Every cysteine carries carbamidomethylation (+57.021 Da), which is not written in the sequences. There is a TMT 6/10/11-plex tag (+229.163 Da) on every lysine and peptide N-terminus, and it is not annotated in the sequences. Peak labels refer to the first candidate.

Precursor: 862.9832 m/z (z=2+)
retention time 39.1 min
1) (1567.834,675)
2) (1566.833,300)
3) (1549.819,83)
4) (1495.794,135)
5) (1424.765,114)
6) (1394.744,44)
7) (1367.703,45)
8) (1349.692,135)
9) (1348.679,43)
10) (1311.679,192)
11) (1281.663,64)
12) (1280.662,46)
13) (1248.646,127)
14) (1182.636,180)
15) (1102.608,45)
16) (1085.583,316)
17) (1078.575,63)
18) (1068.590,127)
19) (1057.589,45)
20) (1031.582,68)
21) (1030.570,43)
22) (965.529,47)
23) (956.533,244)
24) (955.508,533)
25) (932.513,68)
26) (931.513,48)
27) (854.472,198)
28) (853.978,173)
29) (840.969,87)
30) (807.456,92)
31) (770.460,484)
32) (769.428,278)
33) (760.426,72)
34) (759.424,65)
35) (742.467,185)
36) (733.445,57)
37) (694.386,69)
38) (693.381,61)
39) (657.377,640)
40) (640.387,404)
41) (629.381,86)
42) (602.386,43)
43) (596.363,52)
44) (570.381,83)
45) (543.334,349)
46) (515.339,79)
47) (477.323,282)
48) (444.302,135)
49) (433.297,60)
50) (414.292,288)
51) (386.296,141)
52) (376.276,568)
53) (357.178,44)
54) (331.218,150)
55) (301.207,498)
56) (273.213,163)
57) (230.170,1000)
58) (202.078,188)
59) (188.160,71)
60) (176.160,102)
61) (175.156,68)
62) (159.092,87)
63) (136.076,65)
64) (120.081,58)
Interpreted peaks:
* 376.276 = y1 +K
* 477.323 = y2 +T
* 640.387 = y3 +Y
* 769.428 = y4 +E
* 955.508 = y5 +W
* 1068.590 = y6 +I
* 1182.636 = y7 +N
* 1311.679 = y8 +E
* 1424.765 = y9 +I
* 301.207 = b1 +A
* 414.292 = b2 +I
* 543.334 = b3 +E
* 657.377 = b4 +N
* 770.460 = b5 +I
* 956.533 = b6 +W
* 1085.583 = b7 +E
* 1248.646 = b8 +Y
* 1349.692 = b9 +T
* 273.213 = a1
* 386.296 = a2
* 515.339 = a3
* 629.381 = a4
* 742.467 = a5
* 1057.589 = a7
* 853.978 = prec-H2O++
* 854.472 = prec-NH3++
* 357.178 = int. IEN
* 136.076 = immonium Y
* 159.092 = immonium W
* 230.170 = intact tag
Assignment: AIENIWEYTK (99%)
Elemental formula: C75[13C]8H127N15[15N]2O22 | Bonds covered: 9 of 9 | Order taken from the database: none

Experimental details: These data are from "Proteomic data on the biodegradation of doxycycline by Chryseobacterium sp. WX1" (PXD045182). Sampled organism(s): Chryseobacterium sp. P567. The sample: strain: WX1; material: cells; time: 24 h; medium: doxycycline degradation medium. Digestion enzyme: trypsin. The fragmentation method was HCD, and the measurements were made on Orbitrap Exploris 480.